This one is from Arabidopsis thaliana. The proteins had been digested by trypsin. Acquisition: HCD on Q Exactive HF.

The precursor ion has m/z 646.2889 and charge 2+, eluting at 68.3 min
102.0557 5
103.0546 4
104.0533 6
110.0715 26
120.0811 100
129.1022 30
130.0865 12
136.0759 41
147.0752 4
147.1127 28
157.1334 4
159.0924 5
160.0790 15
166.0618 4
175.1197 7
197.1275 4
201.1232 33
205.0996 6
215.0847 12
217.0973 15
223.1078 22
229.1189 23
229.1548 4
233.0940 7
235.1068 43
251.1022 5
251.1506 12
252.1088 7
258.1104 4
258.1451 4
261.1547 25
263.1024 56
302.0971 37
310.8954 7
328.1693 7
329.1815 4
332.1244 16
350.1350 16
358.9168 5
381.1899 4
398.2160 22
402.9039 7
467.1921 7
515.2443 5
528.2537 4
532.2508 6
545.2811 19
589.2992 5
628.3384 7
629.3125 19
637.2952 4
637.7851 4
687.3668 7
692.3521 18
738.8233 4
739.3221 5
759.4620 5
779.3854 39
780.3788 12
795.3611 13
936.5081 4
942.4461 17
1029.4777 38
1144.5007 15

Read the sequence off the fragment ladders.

The precursor ion at m/z 646.2889 carries charge 2+, so its neutral mass is 1290.563 Da.

Starting from water plus a proton (19.018), the y series reads from the C-terminus:
y1 147.1127: +128.0949 = K
y2 261.1547: +114.0420 = N
y3 398.2160: +137.0613 = H
y4 545.2811: +147.0651 = F
y5 692.3521: +147.0710 = F
y6 779.3854: +87.0333 = S
y7 942.4461: +163.0607 = Y
y8 1029.4777: +87.0316 = S
y9 1144.5007: +115.0230 = D
From the last y ion up to MH+: 147.07 = F

b series read N-terminus first; origin at a proton (1.007):
b2 263.1024: +262.0951 = a gap that may be D + F, or M + M (this step gives no order)
b3 350.1350: +87.0326 = S

The peptide comes out as FDSYSFFHNK, calculated mass 1290.567 Da.

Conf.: confident
Fragment ions: 110.0715 [H immonium]; 120.0811 [F immonium]; 129.1022 [y1-18]; 130.0865 [y1-17]; 136.0759 [Y immonium]; 147.1127 [y1]; 223.1078 [int(SY-28)]; 233.0940 [int(SY-18)]; 235.1068 [a2]; 251.1022 [int(SY)]; 252.1088 [int(HN)]; 261.1547 [y2]; 263.1024 [b2]; 332.1244 [b3-18]; 350.1350 [b3]; 381.1899 [y3-17]; 398.2160 [y3]; 515.2443 [y8^2+]; 528.2537 [y4-17]; 545.2811 [y4]; 637.2952 [parent-18^2+]; 637.7851 [parent-17^2+]; 692.3521 [y5]; 779.3854 [y6]; 942.4461 [y7]; 1029.4777 [y8]; 1144.5007 [y9]